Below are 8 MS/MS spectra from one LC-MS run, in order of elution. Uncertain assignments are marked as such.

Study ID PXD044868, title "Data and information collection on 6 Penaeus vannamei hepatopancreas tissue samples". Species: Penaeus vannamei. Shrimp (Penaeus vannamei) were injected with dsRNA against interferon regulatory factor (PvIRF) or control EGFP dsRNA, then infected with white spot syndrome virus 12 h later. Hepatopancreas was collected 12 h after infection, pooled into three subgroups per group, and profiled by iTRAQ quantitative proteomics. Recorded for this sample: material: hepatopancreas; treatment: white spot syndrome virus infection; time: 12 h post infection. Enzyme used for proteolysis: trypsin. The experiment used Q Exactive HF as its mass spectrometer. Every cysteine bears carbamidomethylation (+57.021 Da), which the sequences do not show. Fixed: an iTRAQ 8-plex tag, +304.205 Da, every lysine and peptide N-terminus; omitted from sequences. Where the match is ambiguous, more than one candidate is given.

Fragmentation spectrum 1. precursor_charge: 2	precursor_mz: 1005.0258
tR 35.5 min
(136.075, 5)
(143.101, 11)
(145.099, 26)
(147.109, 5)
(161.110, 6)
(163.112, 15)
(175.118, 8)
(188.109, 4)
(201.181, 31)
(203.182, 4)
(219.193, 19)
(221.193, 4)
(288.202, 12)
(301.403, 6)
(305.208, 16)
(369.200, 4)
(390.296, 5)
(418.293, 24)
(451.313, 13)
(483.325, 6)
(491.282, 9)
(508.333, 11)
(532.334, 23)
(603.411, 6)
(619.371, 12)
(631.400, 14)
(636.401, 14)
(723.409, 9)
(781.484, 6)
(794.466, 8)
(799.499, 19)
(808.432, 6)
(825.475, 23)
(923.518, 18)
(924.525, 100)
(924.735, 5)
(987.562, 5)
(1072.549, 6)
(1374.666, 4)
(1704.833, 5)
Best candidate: INVYYN(+0.98)EGN(+0.98)QGK, 90%
Ion assignments: {"Imm-Y": 136.075, "cleaved tag": 305.208, "a1": 390.296, "b1": 418.293, "y1": 451.313, "y2": 508.333, "b2": 532.334, "a3": 603.411, "b3": 631.400, "b4": 794.466, "y5": 808.432, "b6": 1072.549}

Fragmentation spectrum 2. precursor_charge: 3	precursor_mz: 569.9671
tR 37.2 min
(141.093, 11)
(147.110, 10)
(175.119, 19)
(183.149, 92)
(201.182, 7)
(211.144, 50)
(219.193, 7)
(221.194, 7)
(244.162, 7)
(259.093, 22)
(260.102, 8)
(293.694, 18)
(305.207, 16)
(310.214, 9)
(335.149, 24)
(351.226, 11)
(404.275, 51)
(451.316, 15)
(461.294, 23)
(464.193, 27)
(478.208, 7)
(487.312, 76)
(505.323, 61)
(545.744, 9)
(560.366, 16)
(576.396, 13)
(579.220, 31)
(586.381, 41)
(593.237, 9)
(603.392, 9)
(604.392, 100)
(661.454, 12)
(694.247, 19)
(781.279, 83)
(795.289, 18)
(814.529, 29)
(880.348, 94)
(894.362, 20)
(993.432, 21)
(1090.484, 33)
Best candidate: no reliable match

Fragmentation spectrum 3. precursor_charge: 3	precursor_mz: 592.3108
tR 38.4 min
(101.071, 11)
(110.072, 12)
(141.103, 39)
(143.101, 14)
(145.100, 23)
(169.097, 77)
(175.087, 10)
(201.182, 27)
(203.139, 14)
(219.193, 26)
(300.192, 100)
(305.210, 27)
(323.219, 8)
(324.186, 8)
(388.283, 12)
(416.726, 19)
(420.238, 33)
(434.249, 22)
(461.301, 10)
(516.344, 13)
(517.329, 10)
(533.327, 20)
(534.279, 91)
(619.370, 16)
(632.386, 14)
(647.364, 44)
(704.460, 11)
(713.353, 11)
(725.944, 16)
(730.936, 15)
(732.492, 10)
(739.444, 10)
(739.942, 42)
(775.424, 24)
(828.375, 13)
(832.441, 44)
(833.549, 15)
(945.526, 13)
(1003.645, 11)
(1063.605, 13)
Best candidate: EVVW(+15.99)IDCGIHAR, 40%
Ion assignments: {"Imm-H": 110.072, "cleaved tag": 305.210, "b1": 434.249, "b2": 533.327, "b3": 632.386, "y6": 713.353, "y7": 828.375}

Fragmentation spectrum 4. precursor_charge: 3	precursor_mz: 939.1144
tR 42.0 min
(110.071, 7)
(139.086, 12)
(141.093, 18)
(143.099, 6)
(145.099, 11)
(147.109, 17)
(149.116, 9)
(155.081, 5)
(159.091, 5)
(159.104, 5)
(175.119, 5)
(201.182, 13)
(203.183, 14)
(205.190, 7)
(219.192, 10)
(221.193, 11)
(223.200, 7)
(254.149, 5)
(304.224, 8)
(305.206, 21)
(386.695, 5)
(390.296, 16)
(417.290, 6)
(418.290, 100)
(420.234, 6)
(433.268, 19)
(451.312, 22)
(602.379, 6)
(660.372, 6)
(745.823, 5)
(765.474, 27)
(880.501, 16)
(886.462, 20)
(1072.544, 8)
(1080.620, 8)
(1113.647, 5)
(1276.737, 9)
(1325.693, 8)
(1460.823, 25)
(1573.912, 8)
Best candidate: N(+0.98)HNTMGTADQDPGVWPEVGEISR, 85%
Ion assignments: {"Imm-H": 110.071, "Imm-W": 159.091, "y1": 175.119, "b4²⁺": 386.695, "b1": 420.234, "y6": 660.372, "b11²⁺": 745.823, "y8": 886.462, "y9": 1072.544, "y12": 1325.693}

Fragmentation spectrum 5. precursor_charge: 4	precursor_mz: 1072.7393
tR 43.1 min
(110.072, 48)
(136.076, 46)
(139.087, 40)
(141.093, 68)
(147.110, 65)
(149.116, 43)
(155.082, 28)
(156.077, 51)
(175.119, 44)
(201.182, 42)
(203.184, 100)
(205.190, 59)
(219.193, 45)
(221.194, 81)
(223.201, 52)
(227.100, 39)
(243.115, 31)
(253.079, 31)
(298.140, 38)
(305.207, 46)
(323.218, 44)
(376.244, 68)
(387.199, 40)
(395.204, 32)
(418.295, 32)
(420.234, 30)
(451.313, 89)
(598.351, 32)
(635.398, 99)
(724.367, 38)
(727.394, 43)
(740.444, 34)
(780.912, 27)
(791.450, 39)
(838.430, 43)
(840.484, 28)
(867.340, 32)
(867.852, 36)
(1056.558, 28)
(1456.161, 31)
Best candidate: N(+0.98)WGHHWNENGASDNPCSDIYAGPEAFSEIEM(+15.99)K, 40%; else NWGHHWNENGASDNPCSDIYAGPEAFSEIEM(+15.99)K via the M+1 peak, 10%; else NWGHHWNEN(+0.98)GASDNPCSDIYAGPEAFSEIEM(+15.99)K, 5%
Ion assignments for the leading candidate: {"Imm-H": 110.072, "Imm-Y": 136.076, "b1": 420.234, "y1": 451.313, "y2": 598.351, "y3": 727.394, "y4": 840.484, "y6": 1056.558}

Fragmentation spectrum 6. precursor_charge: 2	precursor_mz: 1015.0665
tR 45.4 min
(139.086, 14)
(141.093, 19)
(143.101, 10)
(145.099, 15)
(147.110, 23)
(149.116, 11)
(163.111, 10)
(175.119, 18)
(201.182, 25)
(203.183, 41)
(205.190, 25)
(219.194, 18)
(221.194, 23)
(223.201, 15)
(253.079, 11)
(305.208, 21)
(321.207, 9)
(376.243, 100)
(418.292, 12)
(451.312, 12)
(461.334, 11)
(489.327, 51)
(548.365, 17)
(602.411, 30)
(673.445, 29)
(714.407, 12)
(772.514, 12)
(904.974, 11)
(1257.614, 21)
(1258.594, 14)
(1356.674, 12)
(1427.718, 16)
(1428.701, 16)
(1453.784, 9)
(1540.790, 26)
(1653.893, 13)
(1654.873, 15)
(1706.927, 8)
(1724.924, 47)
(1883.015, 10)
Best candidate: AILAVGGWNEGSPK with a sodium ion in place of a proton (+21.982 Da); the site is not settled, 90%
Ion assignments: {"cleaved tag": 305.208, "b1": 376.243, "y1": 451.312, "a2": 461.334, "b2": 489.327, "y2": 548.365, "b3": 602.411, "b4": 673.445, "b5": 772.514, "y9": 1257.614, "y10": 1356.674, "y11": 1427.718, "y12": 1540.790, "y13": 1653.893}

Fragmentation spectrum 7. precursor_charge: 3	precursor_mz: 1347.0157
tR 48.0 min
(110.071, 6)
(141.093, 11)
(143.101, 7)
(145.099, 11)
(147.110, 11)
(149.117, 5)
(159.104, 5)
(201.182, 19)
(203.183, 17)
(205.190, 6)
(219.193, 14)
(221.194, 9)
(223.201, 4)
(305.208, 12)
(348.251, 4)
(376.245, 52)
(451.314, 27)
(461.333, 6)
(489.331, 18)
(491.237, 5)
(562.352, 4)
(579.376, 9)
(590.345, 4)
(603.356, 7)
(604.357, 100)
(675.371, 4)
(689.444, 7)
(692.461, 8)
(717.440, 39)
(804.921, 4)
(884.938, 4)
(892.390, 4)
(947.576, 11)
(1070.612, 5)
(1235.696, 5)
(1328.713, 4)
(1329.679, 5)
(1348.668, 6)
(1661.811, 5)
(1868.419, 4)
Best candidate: AIDIPAQGHAASGDCIVSGWGALTEGGSSPSALQK with a sodium ion in place of a proton (+21.982 Da) (unlocalised), 40%
Ion assignments: {"Imm-H": 110.071, "a1": 348.251, "b1": 376.245, "y1": 451.314, "a2": 461.333, "b2": 489.331, "int(PAQGH)": 491.237, "y2-NH3": 562.352, "y2": 579.376, "b3": 604.357, "b11²⁺": 675.371, "a4": 689.444, "y3": 692.461, "b4": 717.440, "b14²⁺": 804.921, "b15²⁺": 884.938, "y6": 947.576, "b8": 1070.612, "y10": 1235.696, "y31²⁺": 1661.811}

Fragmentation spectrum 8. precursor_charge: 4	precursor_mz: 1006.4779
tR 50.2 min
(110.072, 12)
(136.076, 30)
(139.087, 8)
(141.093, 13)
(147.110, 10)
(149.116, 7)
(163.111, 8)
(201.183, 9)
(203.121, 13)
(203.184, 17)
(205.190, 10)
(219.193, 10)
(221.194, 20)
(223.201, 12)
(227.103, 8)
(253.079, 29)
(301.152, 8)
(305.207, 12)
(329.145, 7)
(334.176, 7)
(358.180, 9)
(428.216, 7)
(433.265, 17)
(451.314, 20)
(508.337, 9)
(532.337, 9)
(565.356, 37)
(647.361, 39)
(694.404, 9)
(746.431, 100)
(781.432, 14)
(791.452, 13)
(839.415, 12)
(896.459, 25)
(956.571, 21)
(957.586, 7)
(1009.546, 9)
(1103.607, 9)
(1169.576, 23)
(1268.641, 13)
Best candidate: QVDVPIM(+15.99)TN(+0.98)DDCDAVYGIVGN(+0.98)GVVCIDSEGGK, 45%; else QVDVPIM(+15.99)TNDDCDAVYGIVGN(+0.98)GVVCIDSEGGK via the M+1 peak, 25%
The 1 Da shift has two readings: isotope or deamidation.
Ion assignments for the leading candidate: {"Imm-Y": 136.076, "int(VGN(+0.98)G)": 329.145, "int(AVY)": 334.176, "int(PIM(+15.99))": 358.180, "b1": 433.265, "y1": 451.314, "y2": 508.337, "b2": 532.337, "y3": 565.356, "b3": 647.361, "y4": 694.404, "b4": 746.431, "y5": 781.432, "y14-H2O²⁺": 839.415, "y6": 896.459, "b6": 956.571, "y7": 1009.546, "b7": 1103.607, "y8": 1169.576, "y9": 1268.641}